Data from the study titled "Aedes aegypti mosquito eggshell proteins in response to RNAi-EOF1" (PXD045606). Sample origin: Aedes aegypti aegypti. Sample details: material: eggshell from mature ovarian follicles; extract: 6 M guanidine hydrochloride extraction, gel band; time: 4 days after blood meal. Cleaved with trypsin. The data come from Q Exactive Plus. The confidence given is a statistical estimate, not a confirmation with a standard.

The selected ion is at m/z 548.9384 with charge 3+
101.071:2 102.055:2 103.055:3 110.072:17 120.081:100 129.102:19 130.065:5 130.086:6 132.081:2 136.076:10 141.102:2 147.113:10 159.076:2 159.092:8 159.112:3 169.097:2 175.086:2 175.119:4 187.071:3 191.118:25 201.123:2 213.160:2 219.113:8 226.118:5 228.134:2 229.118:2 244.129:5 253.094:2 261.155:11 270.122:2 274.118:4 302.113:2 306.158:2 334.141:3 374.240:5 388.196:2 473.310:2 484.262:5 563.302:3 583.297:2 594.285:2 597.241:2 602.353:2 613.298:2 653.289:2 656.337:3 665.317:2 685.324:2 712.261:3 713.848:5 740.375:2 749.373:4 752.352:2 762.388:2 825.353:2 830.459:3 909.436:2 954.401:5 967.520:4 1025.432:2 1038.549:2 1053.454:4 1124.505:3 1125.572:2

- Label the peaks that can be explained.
  y1 +K at 147.113, y2 +N at 261.155, y3 +L at 374.240, y4 +V at 473.310, y5 +E at 602.353, y7 +DI at 830.459, y8 +H at 967.520, y8^2+ at 484.262, y9 +A at 1038.549, y10 +S at 1125.572, y10^2+ at 563.302, y11^2+ +W at 656.337, y12^2+ +D at 713.848, y13^2+ +A at 749.373, b2 +FA at 219.113, b3 +D at 334.141, y1-H2O at 129.102, y1-NH3 at 130.086, y2-NH3 at 244.129, y13-H2O^2+ at 740.375, b9-H2O at 1025.432, a2 at 191.118, SA internal at 159.076, AD internal at 187.071, DI-CO internal at 201.123, VL internal at 213.160, LN internal at 228.134, DI internal at 229.118, HD internal at 253.094, WS internal at 274.118, DW internal at 302.113, E immonium at 102.055, H immonium at 110.072, F immonium at 120.081, W immonium at 159.092

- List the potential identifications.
  FADWSAHDIEVLNK (0.99)

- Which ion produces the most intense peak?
  Assignment for m/z 120.081: F immonium, i.e. the immonium ion of phenylalanine.